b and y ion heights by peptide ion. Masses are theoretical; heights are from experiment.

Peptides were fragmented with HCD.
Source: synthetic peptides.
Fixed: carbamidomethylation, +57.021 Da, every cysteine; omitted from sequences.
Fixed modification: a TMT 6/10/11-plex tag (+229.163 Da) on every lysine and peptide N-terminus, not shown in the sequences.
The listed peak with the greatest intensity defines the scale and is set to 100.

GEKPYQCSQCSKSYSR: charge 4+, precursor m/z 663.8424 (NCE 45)
[175.119,100] (y1)
[262.151,16] (y2)
[287.192,22] (b1)
[387.250,74] (b3++)
[416.234,73] (b2)
[425.214,12] (y3)
[435.776,13] (b4++)
[478.772,6] (y6++)
[512.246,26] (y4)
[517.308,50] (b5++)
[558.787,7] (y7++)
[581.337,40] (b6++)
[622.816,5] (y8++)
[661.352,12] (b7++)
[666.332,8] (y9++)
[704.868,13] (b8++)
[746.348,13] (y10++)
[768.898,6] (b9++)
[773.492,13] (b3)
[810.377,11] (y11++)
[892.429,10] (b11++)
[940.435,21] (y13++)
[956.536,8] (y6)
[1116.567,10] (y7)
[1331.657,11] (y9)
[1491.688,9] (y10)

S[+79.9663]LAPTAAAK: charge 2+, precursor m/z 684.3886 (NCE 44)
[376.276,100] (y1)
[397.169,53] (b1)
[447.313,65] (y2)
[510.253,5] (b2)
[518.350,54] (y3)
[581.290,16] (b3)
[589.387,40] (y4)
[690.435,21] (y5)
[787.488,88] (y6)
[858.525,19] (y7)
[971.609,4] (y8)

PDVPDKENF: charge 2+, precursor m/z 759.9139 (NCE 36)
[166.086,2] (y1)
[442.250,100] (b2)
[541.318,29] (b3)
[555.832,6] (b6++)
[620.353,7] (b7++)
[677.374,10] (b8++)
[753.398,30] (b5)
[766.430,34] (y4)
[881.457,5] (y5)
[978.509,58] (y6)
[1077.578,25] (y7)
[1192.605,5] (y8)